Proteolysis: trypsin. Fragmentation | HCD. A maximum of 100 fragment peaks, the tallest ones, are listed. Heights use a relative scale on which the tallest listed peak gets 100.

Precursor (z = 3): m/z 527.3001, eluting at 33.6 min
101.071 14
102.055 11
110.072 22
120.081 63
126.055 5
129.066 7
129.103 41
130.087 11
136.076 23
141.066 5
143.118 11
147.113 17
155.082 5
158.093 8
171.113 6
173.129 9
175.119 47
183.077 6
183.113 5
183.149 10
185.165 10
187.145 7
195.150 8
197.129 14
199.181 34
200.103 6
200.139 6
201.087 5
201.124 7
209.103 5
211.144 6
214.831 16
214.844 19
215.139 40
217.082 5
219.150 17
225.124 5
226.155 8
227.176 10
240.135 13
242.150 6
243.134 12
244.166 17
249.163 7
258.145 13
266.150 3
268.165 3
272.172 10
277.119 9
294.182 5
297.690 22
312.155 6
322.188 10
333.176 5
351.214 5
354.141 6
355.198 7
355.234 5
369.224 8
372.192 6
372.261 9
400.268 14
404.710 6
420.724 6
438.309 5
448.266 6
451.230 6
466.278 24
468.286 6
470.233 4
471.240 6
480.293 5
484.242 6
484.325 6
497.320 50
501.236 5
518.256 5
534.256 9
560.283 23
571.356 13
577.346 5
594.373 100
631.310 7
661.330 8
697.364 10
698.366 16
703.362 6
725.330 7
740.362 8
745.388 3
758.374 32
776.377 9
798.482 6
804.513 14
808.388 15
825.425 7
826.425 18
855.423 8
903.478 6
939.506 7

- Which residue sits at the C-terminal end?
  Lysine, written K.

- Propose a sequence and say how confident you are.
  ELFEKEPLPPPRK
P(correct): 99%
Other candidates: none found

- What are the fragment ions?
  * 147.113 = y1
* 400.268 = y3
* 497.320 = y4
* 249.163 = y4^2+
* 594.373 = y5
* 297.690 = y5^2+
* 804.513 = y7
* 243.134 = b2
* 776.377 = b6
* 129.103 = y1-H2O
* 130.087 = y1-NH3
* 480.293 = y4-NH3
* 577.346 = y5-NH3
* 225.124 = b2-H2O
* 372.192 = b3-H2O
* 501.236 = b4-H2O
* 758.374 = b6-H2O
* 855.423 = b7-H2O
* 102.055 = a1
* 215.139 = a2
* 351.214 = int(PPR)
* 355.198 = int(KEP)
* 448.266 = int(PPPR)
* 468.286 = int(KEPL)
* 484.242 = int(EKEP)
* 534.256 = int(FEKE)
* 120.081 = immonium F

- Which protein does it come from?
  Pre-mRNA-splicing factor ISY1 homolog (ISY1, Q9ULR0, Homo sapiens), residues 134 to 146.

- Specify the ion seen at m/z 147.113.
  m/z 147.113: y1, the last residue (K), charge 1+.

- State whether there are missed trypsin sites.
  Yes; the enzyme missed 2, after K5 and R12.

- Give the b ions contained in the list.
  b2 and b6.